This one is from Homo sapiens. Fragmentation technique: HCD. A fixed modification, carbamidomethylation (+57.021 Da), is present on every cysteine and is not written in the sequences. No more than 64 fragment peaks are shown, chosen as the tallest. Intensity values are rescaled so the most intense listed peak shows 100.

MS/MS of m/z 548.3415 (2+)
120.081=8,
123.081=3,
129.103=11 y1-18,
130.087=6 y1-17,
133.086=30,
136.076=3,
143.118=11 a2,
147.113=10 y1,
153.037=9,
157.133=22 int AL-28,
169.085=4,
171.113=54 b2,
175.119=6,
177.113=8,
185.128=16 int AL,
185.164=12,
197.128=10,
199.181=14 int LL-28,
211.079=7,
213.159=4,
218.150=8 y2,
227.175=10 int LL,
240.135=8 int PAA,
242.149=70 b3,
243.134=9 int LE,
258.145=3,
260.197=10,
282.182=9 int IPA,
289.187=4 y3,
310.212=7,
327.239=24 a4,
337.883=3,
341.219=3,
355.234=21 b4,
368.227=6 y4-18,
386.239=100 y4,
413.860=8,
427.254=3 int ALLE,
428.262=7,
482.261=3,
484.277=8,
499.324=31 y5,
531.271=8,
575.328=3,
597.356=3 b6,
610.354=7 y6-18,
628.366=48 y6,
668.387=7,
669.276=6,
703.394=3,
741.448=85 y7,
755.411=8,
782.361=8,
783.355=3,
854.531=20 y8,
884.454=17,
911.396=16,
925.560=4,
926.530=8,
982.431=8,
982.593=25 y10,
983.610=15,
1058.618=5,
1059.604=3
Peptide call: LGALLEIPAAK
Certainty: 99%
Other candidates: none in contention
Modified residues: none
Elemental formula: C51H90N12O14
Calculated mass: 1094.6699 Da
Share of listed intensity explained: 69%
Species: Homo sapiens
Residues the ladder does not order: none